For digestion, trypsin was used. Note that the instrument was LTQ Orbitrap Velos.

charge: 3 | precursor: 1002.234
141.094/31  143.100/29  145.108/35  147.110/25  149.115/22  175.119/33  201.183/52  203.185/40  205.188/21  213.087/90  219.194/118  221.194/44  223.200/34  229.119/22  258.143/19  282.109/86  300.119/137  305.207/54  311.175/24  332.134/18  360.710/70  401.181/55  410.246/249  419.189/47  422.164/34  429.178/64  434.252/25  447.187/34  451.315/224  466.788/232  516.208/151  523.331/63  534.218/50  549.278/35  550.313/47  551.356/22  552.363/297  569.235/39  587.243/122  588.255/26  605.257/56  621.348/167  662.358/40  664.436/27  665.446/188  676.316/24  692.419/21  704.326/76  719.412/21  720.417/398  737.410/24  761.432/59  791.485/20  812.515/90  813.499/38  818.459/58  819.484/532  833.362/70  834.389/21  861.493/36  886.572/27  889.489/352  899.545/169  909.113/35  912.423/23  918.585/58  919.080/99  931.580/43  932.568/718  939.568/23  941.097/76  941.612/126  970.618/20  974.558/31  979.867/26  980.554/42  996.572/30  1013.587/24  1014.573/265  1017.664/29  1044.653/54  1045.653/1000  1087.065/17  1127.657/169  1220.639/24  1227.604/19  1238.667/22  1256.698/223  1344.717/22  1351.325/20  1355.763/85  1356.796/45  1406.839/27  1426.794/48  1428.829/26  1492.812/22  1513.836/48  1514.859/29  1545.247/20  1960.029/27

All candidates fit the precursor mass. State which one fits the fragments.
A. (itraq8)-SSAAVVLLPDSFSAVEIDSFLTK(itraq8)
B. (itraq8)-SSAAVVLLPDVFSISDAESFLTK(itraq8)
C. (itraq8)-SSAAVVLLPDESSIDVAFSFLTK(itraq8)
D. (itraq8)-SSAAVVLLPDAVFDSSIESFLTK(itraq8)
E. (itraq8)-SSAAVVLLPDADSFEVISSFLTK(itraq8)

A, (itraq8)-SSAAVVLLPDSFSAVEIDSFLTK(itraq8). How many b and y ions does each candidate match? 18 for A, 13 for B, 12 for C, 12 for D and 12 for E.

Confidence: 0.99
Explained peaks: 213.087 internal PD, 229.119 internal VE, 258.143 internal SAV, 282.109 internal PDS-H2O, 300.119 internal PDS, 447.187 internal PDSF, 451.315 y1+, 534.218 internal PDSFS, 550.313 b3+, 552.363 y2+, 605.257 internal PDSFSA, 621.348 b4+, 665.446 y3+, 692.419 a5+, 720.417 b5+, 791.485 a6+, 812.515 y4+, 819.484 b6+, 899.545 y5+, 932.568 b7+, 1014.573 y6+, 1045.653 b8+, 1127.657 y7+, 1256.698 y8+, 1355.763 y9+, 1426.794 y10+, 1513.836 y11+, 1960.029 y15+